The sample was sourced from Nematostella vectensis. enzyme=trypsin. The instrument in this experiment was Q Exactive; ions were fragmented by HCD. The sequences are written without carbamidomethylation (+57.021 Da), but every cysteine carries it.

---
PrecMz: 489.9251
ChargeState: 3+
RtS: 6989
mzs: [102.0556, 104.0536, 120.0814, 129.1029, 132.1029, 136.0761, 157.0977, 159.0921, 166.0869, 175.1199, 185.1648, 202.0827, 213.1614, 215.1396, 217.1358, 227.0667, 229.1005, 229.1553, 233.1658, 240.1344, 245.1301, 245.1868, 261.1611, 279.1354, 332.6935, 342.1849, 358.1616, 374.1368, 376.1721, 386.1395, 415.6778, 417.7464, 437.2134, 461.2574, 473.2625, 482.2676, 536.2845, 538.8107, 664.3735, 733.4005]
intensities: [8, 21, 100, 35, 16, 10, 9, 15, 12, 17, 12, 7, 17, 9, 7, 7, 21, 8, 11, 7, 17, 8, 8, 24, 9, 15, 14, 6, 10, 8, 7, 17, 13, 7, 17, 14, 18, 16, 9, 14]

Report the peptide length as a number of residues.
A total of 12 residues.

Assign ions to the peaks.
y1 175.1199; y3 437.2134; y4 536.2845; y5 664.3735; y5(2+) 332.6935; y7(2+) 417.7464; y8(2+) 482.2676; y9(2+) 538.8107; y8-18(2+) 473.2625; b2-18 227.0667; b3-18 374.1368; a1 102.0556; internal FL-28 233.1658; internal FL 261.1611; immonium F 120.0814

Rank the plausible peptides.
EDFLEGLKVFDR [near certain, 99%]

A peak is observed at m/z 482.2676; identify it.
That peak, m/z 482.2676, is y8(2+): the last 8 residues (EGLKVFDR), charge 2+.